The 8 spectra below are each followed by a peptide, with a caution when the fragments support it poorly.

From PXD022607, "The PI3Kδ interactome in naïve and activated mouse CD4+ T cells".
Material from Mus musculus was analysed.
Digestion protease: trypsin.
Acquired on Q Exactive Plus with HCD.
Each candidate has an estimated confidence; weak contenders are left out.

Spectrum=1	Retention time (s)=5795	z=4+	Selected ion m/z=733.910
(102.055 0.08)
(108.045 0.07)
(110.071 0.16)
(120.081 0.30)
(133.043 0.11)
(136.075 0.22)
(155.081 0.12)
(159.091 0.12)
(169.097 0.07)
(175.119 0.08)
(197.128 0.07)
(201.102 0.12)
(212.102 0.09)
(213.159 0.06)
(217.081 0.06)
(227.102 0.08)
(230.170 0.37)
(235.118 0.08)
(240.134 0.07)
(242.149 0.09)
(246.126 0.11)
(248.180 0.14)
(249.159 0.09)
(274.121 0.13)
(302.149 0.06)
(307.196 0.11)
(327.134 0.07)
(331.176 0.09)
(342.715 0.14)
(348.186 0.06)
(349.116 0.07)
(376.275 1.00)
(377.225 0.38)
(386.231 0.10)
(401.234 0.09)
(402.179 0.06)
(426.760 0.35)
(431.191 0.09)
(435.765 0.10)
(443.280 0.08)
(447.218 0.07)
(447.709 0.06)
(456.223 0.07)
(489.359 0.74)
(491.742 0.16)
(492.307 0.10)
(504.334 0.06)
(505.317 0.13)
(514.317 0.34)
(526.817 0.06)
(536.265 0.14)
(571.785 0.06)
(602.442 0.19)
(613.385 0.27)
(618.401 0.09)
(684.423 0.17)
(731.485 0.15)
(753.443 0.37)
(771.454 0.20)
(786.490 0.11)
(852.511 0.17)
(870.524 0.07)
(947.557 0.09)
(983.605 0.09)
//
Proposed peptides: {"(tmt)-AAAAVASVLC(cam)IQLGPGFESEEILK(tmt) via the M+1 peak": "98%"}
Formula: C126[13C]8H221N29[15N]2O39S
Share of listed intensity explained: 59%
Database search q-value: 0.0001
Assignments: y1 at 376.28; y2 at 489.36; y3 at 602.44; y4 at 731.49; y6 at 947.56; b3 at 443.28; b4 at 514.32; b5 at 613.39; b6 at 684.42; b7 at 771.45; b8 at 870.52; b9 at 983.61; b7-H2O at 753.44; b8-H2O at 852.51; int GP at 155.08; int GPG at 212.10; int VL at 213.16; int ES at 217.08; int IQ at 242.15; int LC(cam)-CO at 246.13; int LC(cam) at 274.12; int PGF at 302.15; int C(cam)IQ at 402.18; int PGFE at 431.19; E immonium at 102.06; F immonium at 120.08; C(cam) immonium at 133.04; cleaved tag at 230.17

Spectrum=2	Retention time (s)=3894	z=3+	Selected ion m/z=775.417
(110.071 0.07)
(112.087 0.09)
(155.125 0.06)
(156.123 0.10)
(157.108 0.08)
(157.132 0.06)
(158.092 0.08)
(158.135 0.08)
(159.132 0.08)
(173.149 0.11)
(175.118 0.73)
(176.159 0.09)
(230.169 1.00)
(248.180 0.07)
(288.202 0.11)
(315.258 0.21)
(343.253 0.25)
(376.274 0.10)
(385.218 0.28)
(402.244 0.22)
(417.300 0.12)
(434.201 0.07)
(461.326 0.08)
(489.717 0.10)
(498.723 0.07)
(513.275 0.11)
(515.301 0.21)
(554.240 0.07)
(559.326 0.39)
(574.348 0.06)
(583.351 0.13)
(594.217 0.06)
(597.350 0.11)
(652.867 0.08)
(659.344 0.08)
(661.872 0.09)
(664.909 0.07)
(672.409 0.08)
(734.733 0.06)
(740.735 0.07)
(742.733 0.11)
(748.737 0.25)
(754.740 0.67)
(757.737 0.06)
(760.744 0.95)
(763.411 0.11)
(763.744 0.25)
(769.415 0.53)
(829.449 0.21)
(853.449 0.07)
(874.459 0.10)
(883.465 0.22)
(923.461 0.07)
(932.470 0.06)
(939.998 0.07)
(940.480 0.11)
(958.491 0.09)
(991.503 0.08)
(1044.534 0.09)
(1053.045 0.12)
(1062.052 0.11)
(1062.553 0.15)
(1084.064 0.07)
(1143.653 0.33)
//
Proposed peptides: {"(tmt)-ITDIIGK(tmt)EEGLGAENLR with a calcium ion in place of two protons (+37.947 Da) (unlocalised)": "90%"}
Assignments: y1 at 175.12; y2 at 288.20; y3 at 402.24; y6 at 659.34; y8 at 829.45; y9++ at 498.72; y14++ at 883.47; y16++ at 991.50; b1 at 343.25; b3 at 559.33; b4 at 672.41; b8++ at 664.91; y1-H2O at 157.11; y1-NH3 at 158.09; y3-NH3 at 385.22; y4-H2O at 513.28; y9-H2O++ at 489.72; y10-H2O++ at 554.24; y14-H2O++ at 874.46; y15-NH3++ at 932.47; b12-NH3++ at 853.45; a1 at 315.26; prec-H2O+++ at 769.42; R-NH3 immonium at 112.09; cleaved tag at 230.17

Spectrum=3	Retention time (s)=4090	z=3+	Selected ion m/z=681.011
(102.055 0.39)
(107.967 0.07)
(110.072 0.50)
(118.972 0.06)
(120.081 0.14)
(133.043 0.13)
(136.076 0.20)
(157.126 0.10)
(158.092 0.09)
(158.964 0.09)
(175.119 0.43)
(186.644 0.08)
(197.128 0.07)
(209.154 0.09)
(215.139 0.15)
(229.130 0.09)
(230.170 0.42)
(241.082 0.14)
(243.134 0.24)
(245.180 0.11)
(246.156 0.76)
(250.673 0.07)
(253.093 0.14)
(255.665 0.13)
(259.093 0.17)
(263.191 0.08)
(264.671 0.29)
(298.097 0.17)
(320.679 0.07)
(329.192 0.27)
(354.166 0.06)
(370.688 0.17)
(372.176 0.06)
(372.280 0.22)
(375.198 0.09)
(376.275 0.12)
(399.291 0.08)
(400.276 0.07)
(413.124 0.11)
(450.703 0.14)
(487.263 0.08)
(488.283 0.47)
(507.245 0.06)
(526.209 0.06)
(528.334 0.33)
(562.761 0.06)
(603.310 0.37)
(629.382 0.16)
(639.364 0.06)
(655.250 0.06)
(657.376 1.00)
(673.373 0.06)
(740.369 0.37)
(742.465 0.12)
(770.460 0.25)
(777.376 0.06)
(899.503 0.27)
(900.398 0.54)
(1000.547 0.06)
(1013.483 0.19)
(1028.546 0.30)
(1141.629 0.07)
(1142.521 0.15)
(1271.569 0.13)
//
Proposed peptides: {"(tmt)-K(ac)QELEEIC(cam)HDLEAR": "90%"}
Formula: C83[13C]4H142N23[15N]O30S
Share of listed intensity explained: 87%
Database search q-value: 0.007
Assignments: y1 at 175.12; y2 at 246.16; y3 at 375.20; y4 at 488.28; y5 at 603.31; y6 at 740.37; y6++ at 370.69; y7 at 900.40; y7++ at 450.70; y8 at 1013.48; y8++ at 507.25; y9 at 1142.52; y10 at 1271.57; b1 at 400.28; b2 at 528.33; b2++ at 264.67; b3 at 657.38; b3++ at 329.19; b4 at 770.46; b5 at 899.50; b6 at 1028.55; b7 at 1141.63; b10++ at 777.38; y1-NH3 at 158.09; y2-NH3 at 229.13; y9-H2O++ at 562.76; b2-H2O++ at 255.67; b3-H2O at 639.36; b3-NH3++ at 320.68; a1 at 372.28; a3 at 629.38; a4 at 742.47; a6 at 1000.55; int EL-CO at 215.14; int EE-H2O at 241.08; int EL at 243.13; int HD at 253.09; int EE at 259.09; int C(cam)H at 298.10; int ELE-H2O at 354.17; int ELE at 372.18; int C(cam)HD at 413.12; int IC(cam)HD at 526.21; E immonium at 102.06; H immonium at 110.07; C(cam) immonium at 133.04; cleaved tag at 230.17

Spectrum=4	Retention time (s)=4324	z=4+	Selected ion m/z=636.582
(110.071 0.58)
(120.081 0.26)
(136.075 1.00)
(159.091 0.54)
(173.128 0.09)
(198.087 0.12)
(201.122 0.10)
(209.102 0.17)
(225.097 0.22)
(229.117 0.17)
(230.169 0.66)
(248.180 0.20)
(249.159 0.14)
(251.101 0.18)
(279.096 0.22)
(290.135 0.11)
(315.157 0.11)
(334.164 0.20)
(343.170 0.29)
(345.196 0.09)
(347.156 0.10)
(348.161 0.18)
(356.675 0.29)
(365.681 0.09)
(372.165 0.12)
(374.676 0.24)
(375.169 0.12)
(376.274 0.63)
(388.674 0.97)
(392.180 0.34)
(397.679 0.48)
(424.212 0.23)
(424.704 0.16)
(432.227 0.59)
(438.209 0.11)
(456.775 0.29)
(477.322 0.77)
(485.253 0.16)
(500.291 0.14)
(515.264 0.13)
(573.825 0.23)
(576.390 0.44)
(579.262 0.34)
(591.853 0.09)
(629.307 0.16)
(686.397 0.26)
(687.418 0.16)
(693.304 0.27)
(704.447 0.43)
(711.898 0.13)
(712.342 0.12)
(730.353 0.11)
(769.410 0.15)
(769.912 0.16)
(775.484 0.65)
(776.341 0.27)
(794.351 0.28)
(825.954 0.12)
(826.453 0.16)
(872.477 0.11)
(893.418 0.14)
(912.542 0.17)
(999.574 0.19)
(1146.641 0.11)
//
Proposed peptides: {"(tmt)-SDM(ox)NTVLN(deam)YIFSHAQVTK(tmt)": "98%"}
Formula: C107[13C]8H181N25[15N]2O35S
Share of listed intensity explained: 67%
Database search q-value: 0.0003
Assignments: y1 at 376.27; y2 at 477.32; y3 at 576.39; y4 at 704.45; y5 at 775.48; y6 at 912.54; y6++ at 456.78; y7 at 999.57; y7++ at 500.29; y8 at 1146.64; y8++ at 573.83; y10++ at 711.90; y11++ at 769.41; y12++ at 825.95; b2 at 432.23; b3 at 579.26; b4 at 693.30; b5 at 794.35; b6 at 893.42; y4-NH3 at 687.42; b3-CH4SO at 515.26; b4-CH4SO at 629.31; b5-CH4SO at 730.35; b5-H2O at 776.34; int TV-CO at 173.13; int TV at 201.12; int HA at 209.10; int SH at 225.10; int LN(deam) at 229.12; int N(deam)Y-CO at 251.10; int N(deam)Y at 279.10; int FSH at 372.17; int LN(deam)Y at 392.18; H immonium at 110.07; F immonium at 120.08; Y immonium at 136.08; cleaved tag at 230.17; y11++ isotope at 769.91; y12++ isotope at 826.45

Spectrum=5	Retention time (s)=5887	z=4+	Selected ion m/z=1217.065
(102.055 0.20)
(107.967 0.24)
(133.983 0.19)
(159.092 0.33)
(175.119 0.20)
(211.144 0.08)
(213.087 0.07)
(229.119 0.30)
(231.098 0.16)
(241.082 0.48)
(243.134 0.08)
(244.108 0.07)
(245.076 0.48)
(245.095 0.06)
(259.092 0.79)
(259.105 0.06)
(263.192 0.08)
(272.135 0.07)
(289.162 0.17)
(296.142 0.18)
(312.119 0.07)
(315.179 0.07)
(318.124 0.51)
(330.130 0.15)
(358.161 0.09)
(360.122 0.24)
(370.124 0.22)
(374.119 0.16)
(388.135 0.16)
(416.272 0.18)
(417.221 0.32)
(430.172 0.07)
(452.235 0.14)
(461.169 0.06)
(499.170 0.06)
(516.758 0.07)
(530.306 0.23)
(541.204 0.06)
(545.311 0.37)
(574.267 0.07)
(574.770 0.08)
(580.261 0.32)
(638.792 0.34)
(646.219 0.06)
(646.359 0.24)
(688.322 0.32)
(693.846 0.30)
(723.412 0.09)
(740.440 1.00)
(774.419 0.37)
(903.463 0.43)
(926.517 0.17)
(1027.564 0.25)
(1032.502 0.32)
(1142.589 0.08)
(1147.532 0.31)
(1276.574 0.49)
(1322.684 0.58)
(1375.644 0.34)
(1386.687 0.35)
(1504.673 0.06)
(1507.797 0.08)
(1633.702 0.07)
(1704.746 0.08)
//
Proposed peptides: {"(tmt)-SVETQEEDEVEEAVLEEEEEEGGWEATALPM(ox)DTWPLLQNR via the M+3 peak": "95%"}
Formula: C205[13C]4H318N49[15N]O81S
Share of listed intensity explained: 79%
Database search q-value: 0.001
Assignments: y1 at 175.12; y2 at 289.16; y3 at 417.22; y4 at 530.31; y6 at 740.44; y7 at 926.52; y8 at 1027.56; y9 at 1142.59; y11 at 1386.69; y11++ at 693.85; b2 at 416.27; b3 at 545.31; b4 at 646.36; b5 at 774.42; b6 at 903.46; b7 at 1032.50; b8 at 1147.53; b9 at 1276.57; b10 at 1375.64; b11 at 1504.67; b13 at 1704.75; y2-NH3 at 272.14; y6-NH3 at 723.41; y11-CH4SO at 1322.68; int LP at 211.14; int ET-H2O at 213.09; int VE at 229.12; int ET at 231.10; int EE-H2O at 241.08; int LE at 243.13; int GW at 244.11; int ED at 245.08; int PM(ox) at 245.10; int EE at 259.09; int EEA-H2O at 312.12; int EEA at 330.13; int EVE at 358.16; int PM(ox)D at 360.12; int EEE-H2O at 370.12; int EED at 374.12; int EEE at 388.14; int EGGW at 430.17; int PM(ox)DT at 461.17; E immonium at 102.06; W immonium at 159.09

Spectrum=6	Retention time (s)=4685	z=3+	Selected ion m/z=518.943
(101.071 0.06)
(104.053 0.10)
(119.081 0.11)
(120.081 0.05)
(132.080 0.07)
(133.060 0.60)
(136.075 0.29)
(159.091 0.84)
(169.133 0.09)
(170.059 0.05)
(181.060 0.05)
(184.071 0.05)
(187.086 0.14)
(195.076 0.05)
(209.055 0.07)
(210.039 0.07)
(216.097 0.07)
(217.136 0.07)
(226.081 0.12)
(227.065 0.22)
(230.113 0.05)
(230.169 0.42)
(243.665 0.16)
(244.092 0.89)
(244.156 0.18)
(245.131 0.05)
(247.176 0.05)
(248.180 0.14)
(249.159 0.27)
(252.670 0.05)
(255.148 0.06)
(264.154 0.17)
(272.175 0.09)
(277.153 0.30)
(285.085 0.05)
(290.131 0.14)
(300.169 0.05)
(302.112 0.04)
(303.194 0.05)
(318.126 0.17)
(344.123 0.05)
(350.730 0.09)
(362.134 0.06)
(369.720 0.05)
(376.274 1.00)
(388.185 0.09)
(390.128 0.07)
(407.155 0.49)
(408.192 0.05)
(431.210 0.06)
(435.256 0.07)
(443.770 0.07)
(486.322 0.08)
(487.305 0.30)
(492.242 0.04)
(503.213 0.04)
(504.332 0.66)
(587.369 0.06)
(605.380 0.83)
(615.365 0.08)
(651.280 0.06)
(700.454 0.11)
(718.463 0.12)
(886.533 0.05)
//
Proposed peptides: {"DQYLMWLTQK(tmt)": "99%"}
Formula: C69[13C]4H112N15[15N]O19S
Share of listed intensity explained: 77%
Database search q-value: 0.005
Assignments: y1 at 376.27; y2 at 504.33; y2++ at 252.67; y3 at 605.38; y3++ at 303.19; y4 at 718.46; b2 at 244.09; b3 at 407.16; b5 at 651.28; y2-H2O at 486.32; y2-NH3 at 487.31; y2-NH3++ at 244.16; y3-H2O at 587.37; y4-H2O at 700.45; y4-H2O++ at 350.73; y5-H2O at 886.53; y5-H2O++ at 443.77; b2-H2O at 226.08; b2-NH3 at 227.07; b3-NH3 at 390.13; b4-NH3 at 503.21; a2 at 216.10; int LM-CO at 217.14; int TQ at 230.11; int LM at 245.13; int YL-CO at 249.16; int WL-CO at 272.18; int YL at 277.15; int MW-CO at 290.13; int WL at 300.17; int MW at 318.13; int YLM at 408.19; int LMW at 431.21; Q immonium at 101.07; M immonium at 104.05; Y immonium at 136.08; W immonium at 159.09; cleaved tag at 230.17

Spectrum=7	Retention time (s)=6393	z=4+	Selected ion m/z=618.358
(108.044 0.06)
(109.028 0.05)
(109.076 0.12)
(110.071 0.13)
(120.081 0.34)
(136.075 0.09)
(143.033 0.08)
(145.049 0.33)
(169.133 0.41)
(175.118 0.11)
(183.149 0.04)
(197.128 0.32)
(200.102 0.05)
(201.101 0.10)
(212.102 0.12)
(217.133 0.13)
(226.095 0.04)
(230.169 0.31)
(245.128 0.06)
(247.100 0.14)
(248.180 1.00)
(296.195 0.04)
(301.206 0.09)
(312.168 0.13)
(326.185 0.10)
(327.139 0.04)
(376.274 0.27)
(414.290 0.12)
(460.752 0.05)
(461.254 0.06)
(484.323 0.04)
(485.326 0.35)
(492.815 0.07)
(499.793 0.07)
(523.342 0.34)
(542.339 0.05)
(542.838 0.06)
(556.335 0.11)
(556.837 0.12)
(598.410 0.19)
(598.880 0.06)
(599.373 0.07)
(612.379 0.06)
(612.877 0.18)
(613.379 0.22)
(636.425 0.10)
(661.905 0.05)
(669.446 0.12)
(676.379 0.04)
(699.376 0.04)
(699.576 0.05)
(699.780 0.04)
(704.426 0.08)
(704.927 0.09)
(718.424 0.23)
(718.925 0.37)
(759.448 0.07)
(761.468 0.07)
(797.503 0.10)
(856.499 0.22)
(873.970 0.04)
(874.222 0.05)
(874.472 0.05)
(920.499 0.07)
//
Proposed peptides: {"(tmt)-LQELRELIPNIPFQM(ox)LLR via the M+2 peak": "30%", "(tmt)-LQELRELIPN(deam)IPFQM(ox)LLR via the M+1 peak": "15%", "another sequence or form": "55%"}
The extra dalton could be deamidation or an isotope peak.
Assignments for the first candidate: y1 at 175.12; y5 at 676.38; y7 at 920.50; y7++ at 460.75; b6++ at 499.79; b7++ at 556.34; b8++ at 612.88; b10++ at 718.42; y4-CH4SO at 484.32; y5-CH4SO at 612.38; y6-CH4SO at 759.45; y7-CH4SO at 856.50; F immonium at 120.08; cleaved tag at 230.17; y7++ isotope at 461.25; b7++ isotope at 556.84; b8++ isotope at 613.38; b10++ isotope at 718.93

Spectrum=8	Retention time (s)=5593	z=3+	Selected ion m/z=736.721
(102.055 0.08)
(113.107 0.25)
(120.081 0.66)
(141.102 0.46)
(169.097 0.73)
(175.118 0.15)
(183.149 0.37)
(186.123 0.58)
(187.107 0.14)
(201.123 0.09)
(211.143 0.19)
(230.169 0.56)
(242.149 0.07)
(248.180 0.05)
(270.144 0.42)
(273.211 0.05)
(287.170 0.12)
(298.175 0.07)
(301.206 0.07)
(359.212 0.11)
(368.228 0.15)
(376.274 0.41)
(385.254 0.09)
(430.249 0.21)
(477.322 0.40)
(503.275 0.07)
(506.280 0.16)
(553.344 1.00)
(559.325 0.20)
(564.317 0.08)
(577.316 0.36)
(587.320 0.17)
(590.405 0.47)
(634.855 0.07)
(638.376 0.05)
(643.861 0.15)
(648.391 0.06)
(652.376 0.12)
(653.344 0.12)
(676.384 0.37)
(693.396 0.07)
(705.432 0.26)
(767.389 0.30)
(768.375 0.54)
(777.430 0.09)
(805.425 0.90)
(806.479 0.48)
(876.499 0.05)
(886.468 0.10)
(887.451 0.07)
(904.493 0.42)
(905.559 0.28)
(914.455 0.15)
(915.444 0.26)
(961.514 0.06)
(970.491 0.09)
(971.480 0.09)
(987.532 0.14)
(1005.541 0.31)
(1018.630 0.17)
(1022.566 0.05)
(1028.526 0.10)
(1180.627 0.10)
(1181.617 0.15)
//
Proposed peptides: {"(tmt)-EFFN(deam)FLPLSSQDPAPIR": "98%"}
Formula: C101[13C]4H155N22[15N]O29
Share of listed intensity explained: 28%
Assignments: y1 at 175.12; y3 at 385.25; y5 at 553.34; y9 at 970.49; y11 at 1180.63; b1 at 359.21; b2 at 506.28; b3 at 653.34; b4 at 768.38; b5 at 915.44; b6 at 1028.53; y3-NH3 at 368.23; a5 at 887.45; int PLS at 298.18; E immonium at 102.06; F immonium at 120.08; cleaved tag at 230.17